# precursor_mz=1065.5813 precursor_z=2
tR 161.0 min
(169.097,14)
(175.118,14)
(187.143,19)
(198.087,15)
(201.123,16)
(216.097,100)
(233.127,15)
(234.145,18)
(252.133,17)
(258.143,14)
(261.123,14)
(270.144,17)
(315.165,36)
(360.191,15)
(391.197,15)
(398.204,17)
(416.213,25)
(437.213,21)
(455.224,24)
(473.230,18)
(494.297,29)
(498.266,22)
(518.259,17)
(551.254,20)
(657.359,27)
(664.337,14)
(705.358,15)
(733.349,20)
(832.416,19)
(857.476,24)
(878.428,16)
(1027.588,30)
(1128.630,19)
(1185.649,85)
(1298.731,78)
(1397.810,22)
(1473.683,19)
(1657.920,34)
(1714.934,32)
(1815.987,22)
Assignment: [Carbamidomethyl]-TGVTGPYVLGTGLSLYFLSK
Match confidence: likely, 70%
Peaks accounted for: 198.09 = b2-H2O, 201.12 = internal-VT, 216.10 = b2, 233.13 = internal-PY-CO, 234.15 = y2, 258.14 = internal-GVT, 261.12 = internal-PY, 315.17 = b3, 360.19 = internal-PYV, 398.20 = b4-H2O, 416.21 = b4, 455.22 = b5-H2O, 473.23 = b5, 494.30 = y4, 657.36 = y5, 705.36 = a7, 733.35 = b7, 832.42 = b8, 857.48 = y7, 1027.59 = y9, 1128.63 = y10, 1185.65 = y11, 1298.73 = y12, 1397.81 = y13, 1657.92 = y15, 1714.93 = y16, 1815.99 = y17

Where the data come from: Sample source (organism): Mus musculus. The sample: genotype: wild type. Protease used: trypsin. Run on Q Exactive Plus, fragmented with HCD.